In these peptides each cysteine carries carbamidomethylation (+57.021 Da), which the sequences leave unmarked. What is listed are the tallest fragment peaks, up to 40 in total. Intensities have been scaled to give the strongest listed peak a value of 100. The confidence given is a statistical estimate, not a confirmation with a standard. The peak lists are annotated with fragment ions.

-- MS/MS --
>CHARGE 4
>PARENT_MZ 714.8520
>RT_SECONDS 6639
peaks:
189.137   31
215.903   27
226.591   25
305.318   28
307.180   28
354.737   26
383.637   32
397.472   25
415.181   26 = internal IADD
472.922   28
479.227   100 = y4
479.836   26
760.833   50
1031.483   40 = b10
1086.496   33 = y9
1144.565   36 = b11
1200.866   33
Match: DDGQVRTASTIIADDVIFFQNAPPEH
Match probability: 60%
Neutral mass: 2855.379 Da

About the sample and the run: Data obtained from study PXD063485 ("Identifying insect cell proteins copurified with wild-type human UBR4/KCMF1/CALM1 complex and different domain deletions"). The sample comes from Trichoplusia ni. Sample conditions: strain: High Five cells; material: purified recombinant human UBR4/KCMF1/CALM1 complex with copurified insect proteins; extract: HisTrap affinity and size-exclusion purification. Cleavage enzyme: Asp-N. MS instrument: Orbitrap Exploris 480 | fragmentation: HCD.